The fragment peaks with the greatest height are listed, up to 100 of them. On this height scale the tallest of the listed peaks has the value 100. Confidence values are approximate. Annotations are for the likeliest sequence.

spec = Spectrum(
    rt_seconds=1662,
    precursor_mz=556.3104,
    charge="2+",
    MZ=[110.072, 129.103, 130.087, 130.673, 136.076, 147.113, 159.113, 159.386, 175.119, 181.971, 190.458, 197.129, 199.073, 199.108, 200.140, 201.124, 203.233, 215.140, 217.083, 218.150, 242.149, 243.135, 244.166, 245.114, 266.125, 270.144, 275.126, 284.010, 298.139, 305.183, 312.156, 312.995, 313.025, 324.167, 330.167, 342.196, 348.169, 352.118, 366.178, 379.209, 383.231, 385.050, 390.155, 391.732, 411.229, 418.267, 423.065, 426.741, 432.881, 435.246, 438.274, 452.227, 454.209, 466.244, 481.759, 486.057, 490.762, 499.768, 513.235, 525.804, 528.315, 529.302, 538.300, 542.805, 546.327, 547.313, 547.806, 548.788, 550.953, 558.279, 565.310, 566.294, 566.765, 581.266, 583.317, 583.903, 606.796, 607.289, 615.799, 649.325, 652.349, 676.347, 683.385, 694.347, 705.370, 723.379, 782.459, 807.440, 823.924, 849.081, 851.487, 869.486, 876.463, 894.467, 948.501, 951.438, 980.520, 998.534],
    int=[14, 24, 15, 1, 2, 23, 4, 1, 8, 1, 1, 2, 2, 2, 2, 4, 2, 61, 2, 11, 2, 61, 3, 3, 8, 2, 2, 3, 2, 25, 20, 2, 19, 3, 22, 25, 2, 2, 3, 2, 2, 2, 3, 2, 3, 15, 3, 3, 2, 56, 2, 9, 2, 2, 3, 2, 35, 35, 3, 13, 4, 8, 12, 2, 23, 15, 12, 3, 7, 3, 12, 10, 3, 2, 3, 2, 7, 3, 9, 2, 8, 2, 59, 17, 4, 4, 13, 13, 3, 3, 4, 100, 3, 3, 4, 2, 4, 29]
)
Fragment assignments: y1+ +K = 147.113 | y2+ +A = 218.150 | y3+ +S = 305.183 | y4+ +I = 418.267 | y5+ +Q = 546.327 | y6+ +H = 683.385 | y6++ = 342.196 | y7+ +V = 782.459 | y7++ = 391.732 | y8+ +S = 869.486 | y8++ = 435.246 | y9+ +E = 998.534 | y9++ = 499.768 | b2+ +IE = 243.135 | b3+ +S = 330.167 | b5+ +VH = 566.294 | b6+ +Q = 694.347 | b7+ +I = 807.440 | b8+ +S = 894.467 | y1-H2O+ = 129.103 | y1-NH3+ = 130.087 | y2-H2O+ = 200.140 | y2-NH3+ = 201.124 | y5-H2O+ = 528.315 | y5-NH3+ = 529.302 | y9-H2O+ = 980.520 | y9-H2O++ = 490.762 | b3-H2O+ = 312.156 | b4-H2O+ = 411.229 | b6-H2O+ = 676.347 | b8-H2O+ = 876.463 | a2+ = 215.140 | a5+ = 538.300 | int ES-H2O = 199.073 | int ES = 217.083 | int QI = 242.149 | int HQ = 266.125 | int SVH = 324.167 | int HQI = 379.209 | int SVHQ = 452.227 | int HQIS = 466.244 | H immonium = 110.072
Match: IESVHQISAK
Posterior probability: 0.99
Close rivals: -
Elemental formula: C48H82N14O16 | Precursor mass error: +2.6 ppm | Protein: Rho guanine nucleotide exchange factor 38 (ARHGEF38, Q9NXL2) | Protein positions: 141-150

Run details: The sample material stems from Homo sapiens. Fragmentation method: HCD.